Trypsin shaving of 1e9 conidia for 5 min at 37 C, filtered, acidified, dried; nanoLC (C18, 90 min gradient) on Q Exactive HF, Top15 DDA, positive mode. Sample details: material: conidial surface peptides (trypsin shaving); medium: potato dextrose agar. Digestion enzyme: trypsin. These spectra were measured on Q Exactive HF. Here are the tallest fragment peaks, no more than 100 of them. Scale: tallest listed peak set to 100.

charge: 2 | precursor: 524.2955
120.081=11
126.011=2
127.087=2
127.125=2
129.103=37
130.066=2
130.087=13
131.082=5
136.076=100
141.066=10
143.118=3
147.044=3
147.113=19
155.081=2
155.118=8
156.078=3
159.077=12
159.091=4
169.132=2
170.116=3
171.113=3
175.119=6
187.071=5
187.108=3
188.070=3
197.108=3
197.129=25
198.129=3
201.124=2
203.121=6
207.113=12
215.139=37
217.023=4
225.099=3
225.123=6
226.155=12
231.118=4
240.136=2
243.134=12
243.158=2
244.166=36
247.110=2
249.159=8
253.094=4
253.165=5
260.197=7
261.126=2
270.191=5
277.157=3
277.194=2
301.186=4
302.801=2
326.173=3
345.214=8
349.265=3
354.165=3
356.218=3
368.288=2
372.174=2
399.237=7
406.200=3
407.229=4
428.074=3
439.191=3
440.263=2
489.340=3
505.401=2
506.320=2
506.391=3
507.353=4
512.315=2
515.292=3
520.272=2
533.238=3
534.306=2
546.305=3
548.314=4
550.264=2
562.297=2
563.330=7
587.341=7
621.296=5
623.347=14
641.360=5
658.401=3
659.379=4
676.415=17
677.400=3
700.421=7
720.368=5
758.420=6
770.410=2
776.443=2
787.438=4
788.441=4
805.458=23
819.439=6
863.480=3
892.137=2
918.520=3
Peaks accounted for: Y immonium = 136.076; a2 = 215.139; y1-H2O = 129.103; y2 = 244.166; y6 = 805.458; y1 = 147.113; y5 = 676.415; b5-H2O = 623.347; y1-NH3 = 130.087; y2-H2O = 226.155; b2 = 243.134; y4 = 563.330; int ELR = 399.237; b2-H2O = 225.123; b5 = 641.360; int LR = 270.191; y3 = 407.229; b3-H2O = 354.165; y4-NH3 = 546.305; precursor-H2O++ = 515.292; int LEL = 356.218; int ELRY = 562.297; b3 = 372.174; int YP = 261.126
Candidate sequences:
1) ELELRYPK (0.99)
PTMs: none; Elemental formula: C48H78N12O14; Mass error: +0.4 ppm; Matched intensity: 54%; Precursor neutral mass: 1046.576 Da